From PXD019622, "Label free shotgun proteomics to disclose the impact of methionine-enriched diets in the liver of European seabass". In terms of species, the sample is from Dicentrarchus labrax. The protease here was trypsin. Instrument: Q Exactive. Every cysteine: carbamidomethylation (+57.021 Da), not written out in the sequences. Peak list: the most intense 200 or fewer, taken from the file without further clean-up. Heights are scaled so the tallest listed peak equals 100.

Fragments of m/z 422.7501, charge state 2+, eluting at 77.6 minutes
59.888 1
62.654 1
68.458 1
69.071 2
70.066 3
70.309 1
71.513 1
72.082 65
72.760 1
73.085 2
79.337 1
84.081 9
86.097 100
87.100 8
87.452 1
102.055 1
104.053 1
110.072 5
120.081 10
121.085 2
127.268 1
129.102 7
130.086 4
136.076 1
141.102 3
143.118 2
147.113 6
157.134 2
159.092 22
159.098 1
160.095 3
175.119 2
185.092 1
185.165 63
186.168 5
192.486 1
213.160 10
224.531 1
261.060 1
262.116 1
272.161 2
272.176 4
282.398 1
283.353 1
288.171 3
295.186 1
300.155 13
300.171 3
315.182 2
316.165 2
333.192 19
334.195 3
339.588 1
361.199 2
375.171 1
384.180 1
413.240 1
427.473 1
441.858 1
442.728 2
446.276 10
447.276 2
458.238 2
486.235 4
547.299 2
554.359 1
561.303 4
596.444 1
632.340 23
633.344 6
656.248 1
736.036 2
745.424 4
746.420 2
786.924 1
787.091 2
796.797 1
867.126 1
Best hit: VIADLWK
Reliability: high, 99%
Other contenders: -
Explained intensity: 82%
Backbone bonds with an ion: 6 of 6
Protein match: Nucleophosmin (npm1a, A0A8C4I739)
Observed mass: 843.486 Da
Residues whose order the peaks leave open: none
Fragment annotation:
imm(V): 72.082
imm(V) isotope: 73.085
imm(K-NH3): 84.081
imm(L/I): 86.097
imm(L/I) isotope: 87.100
y1-H2O: 129.102
y1-NH3: 130.086
y1: 147.113
imm(W): 159.092
imm(W) isotope: 160.095
a2: 185.165
a2 isotope: 186.168
b2: 213.160
internal LW-CO: 272.176
internal IAD: 300.155
internal LW: 300.171
y2-H2O: 315.182
y2-NH3: 316.165
y2: 333.192
y2 isotope: 334.195
internal IADL: 413.240
y3: 446.276
y3 isotope: 447.276
internal ADLW: 486.235
y4: 561.303
y5: 632.340
y5 isotope: 633.344
y6: 745.424